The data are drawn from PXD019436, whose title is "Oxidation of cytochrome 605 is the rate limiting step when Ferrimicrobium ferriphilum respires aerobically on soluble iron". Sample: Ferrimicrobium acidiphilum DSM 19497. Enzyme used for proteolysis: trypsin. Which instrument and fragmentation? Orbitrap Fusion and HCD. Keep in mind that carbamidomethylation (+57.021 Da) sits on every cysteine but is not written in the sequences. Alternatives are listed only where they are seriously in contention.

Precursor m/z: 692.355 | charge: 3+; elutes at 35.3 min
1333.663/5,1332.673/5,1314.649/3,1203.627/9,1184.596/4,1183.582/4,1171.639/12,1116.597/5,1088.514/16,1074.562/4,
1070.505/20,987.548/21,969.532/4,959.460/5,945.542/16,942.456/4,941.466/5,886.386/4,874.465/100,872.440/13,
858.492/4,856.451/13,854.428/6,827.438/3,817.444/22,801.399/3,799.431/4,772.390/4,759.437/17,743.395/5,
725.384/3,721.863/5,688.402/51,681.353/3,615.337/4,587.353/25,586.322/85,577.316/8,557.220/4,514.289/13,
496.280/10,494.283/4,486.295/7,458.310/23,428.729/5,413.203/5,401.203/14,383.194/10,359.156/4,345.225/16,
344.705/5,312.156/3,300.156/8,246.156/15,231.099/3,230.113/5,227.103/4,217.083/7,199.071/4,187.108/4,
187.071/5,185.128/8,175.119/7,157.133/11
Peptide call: ALDTITQESELGETELVAR
Assignment confidence: high
Could also be: none
Modifications: none | Bond coverage: 17 of 18 | Protein match: Cell wall synthesis protein Wag31 (FEAC_18950, A0A0D8FTG4) | Protein positions: 629-647 | Species: Ferrimicrobium acidiphilum
Identified fragments:
| m/z | ion |
|---|---|
| 175.119 | y1 |
| 246.156 | y2 |
| 345.225 | y3 |
| 458.310 | y4 |
| 587.353 | y5 |
| 688.402 | y6 |
| 344.705 | y6++ |
| 817.444 | y7 |
| 874.465 | y8 |
| 987.548 | y9 |
| 494.283 | y9++ |
| 1116.597 | y10 |
| 1203.627 | y11 |
| 1332.673 | y12 |
| 185.128 | b2 |
| 300.156 | b3 |
| 401.203 | b4 |
| 514.289 | b5 |
| 615.337 | b6 |
| 743.395 | b7 |
| 872.440 | b8 |
| 1088.514 | b10 |
| 799.431 | y7-H2O |
| 856.451 | y8-H2O |
| 428.729 | y8-H2O++ |
| 969.532 | y9-H2O |
| 1314.649 | y12-H2O |
| 721.863 | y13-H2O++ |
| 772.390 | y14-H2O++ |
| 383.194 | b4-H2O |
| 496.280 | b5-H2O |
| 725.384 | b7-H2O |
| 854.428 | b8-H2O |
| 941.466 | b9-H2O |
| 1070.505 | b10-H2O |
| 1183.582 | b11-H2O |
| 157.133 | a2 |
| 486.295 | a5 |
| 187.071 | int. GE |
| 199.071 | int. DT-H2O |
| 217.083 | int. DT |
| 230.113 | int. TQ |
| 231.099 | int. ET |
| 359.156 | int. TQE |